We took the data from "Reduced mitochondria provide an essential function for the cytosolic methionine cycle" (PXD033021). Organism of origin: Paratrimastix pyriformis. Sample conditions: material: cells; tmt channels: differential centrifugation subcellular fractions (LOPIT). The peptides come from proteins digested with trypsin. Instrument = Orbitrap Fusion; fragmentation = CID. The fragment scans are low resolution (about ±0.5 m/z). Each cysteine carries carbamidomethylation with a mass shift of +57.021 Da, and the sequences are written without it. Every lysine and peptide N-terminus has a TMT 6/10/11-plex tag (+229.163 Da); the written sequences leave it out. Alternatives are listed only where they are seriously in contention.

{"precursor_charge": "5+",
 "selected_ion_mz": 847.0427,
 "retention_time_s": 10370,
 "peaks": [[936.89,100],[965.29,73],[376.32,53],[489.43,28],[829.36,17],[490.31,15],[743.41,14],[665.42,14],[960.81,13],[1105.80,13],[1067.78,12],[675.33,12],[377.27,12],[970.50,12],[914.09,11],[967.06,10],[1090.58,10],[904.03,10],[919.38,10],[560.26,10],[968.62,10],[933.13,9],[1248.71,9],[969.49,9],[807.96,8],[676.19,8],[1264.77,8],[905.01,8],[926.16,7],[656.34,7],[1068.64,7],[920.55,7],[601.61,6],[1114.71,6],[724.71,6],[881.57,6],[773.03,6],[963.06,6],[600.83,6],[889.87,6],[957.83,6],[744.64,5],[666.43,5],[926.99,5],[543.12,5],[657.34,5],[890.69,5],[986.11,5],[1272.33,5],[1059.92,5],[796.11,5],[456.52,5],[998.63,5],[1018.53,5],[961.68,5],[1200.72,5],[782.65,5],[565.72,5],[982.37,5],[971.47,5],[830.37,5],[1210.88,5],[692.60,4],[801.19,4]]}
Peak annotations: 376.32 is y1, 489.43 is y2, 560.26 is y3, 675.33 is y4, 933.13 is y16++, 919.38 is y24+++, 656.34 is b4, 743.41 is b5, 1200.72 is b10, 665.42 is b11++, 377.27 is y1 isotope
Best match: LAEISPAAM[Oxidation]AEFNSFLPAAW[Trp->Kynurenin]SHANPVDILGDADAIK - 30%